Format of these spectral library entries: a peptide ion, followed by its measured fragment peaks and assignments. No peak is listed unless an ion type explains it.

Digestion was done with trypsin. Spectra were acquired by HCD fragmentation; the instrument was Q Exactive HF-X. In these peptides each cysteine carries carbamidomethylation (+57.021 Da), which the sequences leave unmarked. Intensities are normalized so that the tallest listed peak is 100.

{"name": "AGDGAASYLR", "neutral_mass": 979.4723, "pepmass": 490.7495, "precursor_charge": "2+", "productMz": [101.073, 129.067, 136.078, 175.121, 216.101, 226.086, 244.096, 288.207, 315.135, 538.307, 609.345, 720.374, 737.399], "height": [1.7, 1.9, 100.0, 2.3, 1.5, 1.6, 7.6, 1.5, 4.4, 3.1, 5.6, 3.8, 2.7], "ann": ["a2", "b2", "imm(Y)", "y1", "a3", "b3-H2O", "b3", "y2", "internal DGAA", "y4", "y5", "y7-NH3", "y7"]}
Estimated confidence: 0.98